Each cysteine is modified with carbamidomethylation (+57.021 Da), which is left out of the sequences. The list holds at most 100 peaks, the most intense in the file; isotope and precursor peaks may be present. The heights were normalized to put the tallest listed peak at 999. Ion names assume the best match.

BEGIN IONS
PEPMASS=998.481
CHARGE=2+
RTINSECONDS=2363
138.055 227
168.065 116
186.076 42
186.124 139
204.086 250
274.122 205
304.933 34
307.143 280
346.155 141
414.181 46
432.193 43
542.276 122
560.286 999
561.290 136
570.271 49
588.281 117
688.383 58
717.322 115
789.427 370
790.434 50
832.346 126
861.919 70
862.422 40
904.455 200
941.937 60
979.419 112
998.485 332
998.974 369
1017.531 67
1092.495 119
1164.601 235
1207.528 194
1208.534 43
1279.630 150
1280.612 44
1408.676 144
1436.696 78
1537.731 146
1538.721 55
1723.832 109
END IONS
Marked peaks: y2 +CK (307.143); y5 +PGV (560.286); y6 +K (688.383); y7 +T (789.427); y8 +D (904.455); y9 +I (1017.531); y10 +F (1164.601); y11 +D (1279.630); y12 +E (1408.676); y13 +E (1537.731); y15 2+ +GK (861.919); y16 2+ +C (941.937); b2 +LC (274.122); b5 +GKE (588.281); b6 +E (717.322); b7 +D (832.346); b8 +F (979.419); b9 +I (1092.495); b10 +D (1207.528); b5-H2O (570.271); int(GK) (186.124); int(CGK) (346.155); int(PGVC) (414.181); y5 isotope (561.290); y7 isotope (790.434); y15 2+ isotope (862.422); b10 isotope (1208.534)
Ranked matches:
* LCGKEEDFIDTKPGVCK (confidence 99%)
From protein: Uncharacterized protein (DPMN_145644, A0A9D4J1D9)
Protein positions: 209-225
Neutral mass: 1994.947 Da
Order taken from the database: G3-K4, P13-V15, C16-K17

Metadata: The sample was sourced from Dreissena polymorpha. Digestion of the proteins employed trypsin. The peptides were measured on Q Exactive HF.